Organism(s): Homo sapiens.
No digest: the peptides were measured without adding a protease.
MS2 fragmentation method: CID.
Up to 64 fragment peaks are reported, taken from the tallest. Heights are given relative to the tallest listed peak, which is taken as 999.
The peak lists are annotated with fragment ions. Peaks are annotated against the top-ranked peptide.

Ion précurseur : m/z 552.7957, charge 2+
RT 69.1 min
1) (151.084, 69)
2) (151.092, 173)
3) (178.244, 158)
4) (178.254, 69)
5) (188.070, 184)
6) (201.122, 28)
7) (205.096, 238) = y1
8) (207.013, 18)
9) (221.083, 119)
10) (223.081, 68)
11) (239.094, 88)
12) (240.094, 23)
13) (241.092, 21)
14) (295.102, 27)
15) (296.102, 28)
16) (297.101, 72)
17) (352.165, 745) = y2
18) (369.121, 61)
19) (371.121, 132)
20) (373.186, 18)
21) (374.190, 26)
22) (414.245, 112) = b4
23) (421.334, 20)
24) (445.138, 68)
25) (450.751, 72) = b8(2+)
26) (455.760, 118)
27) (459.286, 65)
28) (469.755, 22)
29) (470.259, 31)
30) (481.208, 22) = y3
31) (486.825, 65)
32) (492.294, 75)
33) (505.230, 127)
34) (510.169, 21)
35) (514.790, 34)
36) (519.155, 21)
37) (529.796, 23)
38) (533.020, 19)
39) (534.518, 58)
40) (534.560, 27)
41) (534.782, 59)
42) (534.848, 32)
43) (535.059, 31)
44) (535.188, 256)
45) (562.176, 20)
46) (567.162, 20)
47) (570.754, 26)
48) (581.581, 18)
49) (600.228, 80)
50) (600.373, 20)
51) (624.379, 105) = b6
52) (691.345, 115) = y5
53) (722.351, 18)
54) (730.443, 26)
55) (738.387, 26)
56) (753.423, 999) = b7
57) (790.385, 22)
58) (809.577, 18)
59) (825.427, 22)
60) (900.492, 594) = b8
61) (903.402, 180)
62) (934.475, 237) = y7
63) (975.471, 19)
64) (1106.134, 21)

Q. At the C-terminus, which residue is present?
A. Tryptophan, W.

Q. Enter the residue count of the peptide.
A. 9 amino acid residues.

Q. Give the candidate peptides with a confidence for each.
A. AVSRPLEFW
Reliability: 0.99

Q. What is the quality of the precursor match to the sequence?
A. The error is +0.4 ppm relative to the theoretical m/z of 552.7955.

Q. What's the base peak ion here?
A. The peak at m/z 753.423 is assigned to b7, which represents the first 7 residues (AVSRPLE), charge 1+.

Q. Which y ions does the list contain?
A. y1, y2, y3, y5 and y7.

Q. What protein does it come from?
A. Lipopolysaccharide-responsive and beige-like anchor protein (LRBA, P50851), residues 1972 to 1980.